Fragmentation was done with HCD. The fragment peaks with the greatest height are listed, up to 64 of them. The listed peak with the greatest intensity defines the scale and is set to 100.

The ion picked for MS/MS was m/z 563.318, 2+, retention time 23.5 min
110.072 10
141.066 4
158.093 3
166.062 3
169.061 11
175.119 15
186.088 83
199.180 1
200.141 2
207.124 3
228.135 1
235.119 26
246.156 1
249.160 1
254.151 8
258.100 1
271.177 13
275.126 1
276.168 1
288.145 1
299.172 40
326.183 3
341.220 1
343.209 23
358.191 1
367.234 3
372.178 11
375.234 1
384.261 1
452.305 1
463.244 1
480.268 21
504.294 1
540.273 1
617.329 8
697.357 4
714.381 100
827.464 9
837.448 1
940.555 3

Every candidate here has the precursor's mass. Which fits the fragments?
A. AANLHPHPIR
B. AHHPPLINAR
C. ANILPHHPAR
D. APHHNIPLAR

Candidate C: ANILPHHPAR. Per candidate, the matched b and y ions number 1 for A, 3 for B, 10 for C and 2 for D.

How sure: very high
What each peak is:
- 110.072: immonium H
- 158.093: a(2)
- 169.061: b(2)-NH3
- 175.119: y(1)
- 186.088: b(2)
- 200.141: int(NI-CO)
- 207.124: int(PH-CO)
- 228.135: int(NI)
- 235.119: int(PH)
- 246.156: y(2)
- 271.177: a(3)
- 275.126: int(HH)
- 299.172: b(3)
- 326.183: y(3)-NH3
- 341.220: int(NIL)
- 343.209: y(3)
- 372.178: int(PHH)
- 463.244: y(4)-NH3
- 480.268: y(4)
- 617.329: y(5)
- 697.357: y(6)-NH3
- 714.381: y(6)
- 827.464: y(7)
- 940.555: y(8)